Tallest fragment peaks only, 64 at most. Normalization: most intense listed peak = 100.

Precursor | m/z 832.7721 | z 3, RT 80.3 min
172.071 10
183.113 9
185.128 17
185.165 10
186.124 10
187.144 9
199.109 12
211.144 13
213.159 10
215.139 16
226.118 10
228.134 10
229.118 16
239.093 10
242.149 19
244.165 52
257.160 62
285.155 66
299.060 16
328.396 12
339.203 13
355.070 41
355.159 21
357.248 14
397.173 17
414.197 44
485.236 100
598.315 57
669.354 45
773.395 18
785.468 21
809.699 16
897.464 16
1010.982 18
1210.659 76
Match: [Carbamidomethyl]-NLEALALDLM[Oxidation]EPEQAVDLTLPK
Conf.: 90%
Modifications: carbamidomethylation on the N-terminus and oxidation on M10; Formula: C109H182N26O38S; Monoisotopic mass: 2495.2829 Da; Precursor error: +4.6 ppm; Matched intensity: 74%; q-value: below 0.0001; Source protein: X-ray repair cross-complementing protein 6 (XRCC6, P12956); Position in protein: 489-510; Organism: Homo sapiens; Residues the ladder does not order: L7-D8, L9-E11, P12-A15, V16-T19, P21-K22
Fragment ions: b1 172.071, int. AL 185.128, int. LT-CO 187.144, int. LP 211.144, int. LT 215.139, int. LD 229.118, y2 244.165, a2 257.160, b2 285.155, int. PEQ 355.159, y3 357.248, b3-NH3 397.173, b3 414.197, b4 485.236, b5 598.315, b6 669.354, y7 785.468, b8 897.464, y11 1210.659

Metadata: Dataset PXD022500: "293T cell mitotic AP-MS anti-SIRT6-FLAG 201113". The sample comes from Homo sapiens. Recorded for this sample: strain: HEK293T; material: cells; treatment: paclitaxel (mitotic arrest); time: mitosis; medium: DMEM with 10% fetal bovine serum; extract: anti-FLAG immunoprecipitation, in-gel digest. Proteins were subjected to digestion with trypsin. MS/MS on Q Exactive HF, fragmentation by HCD.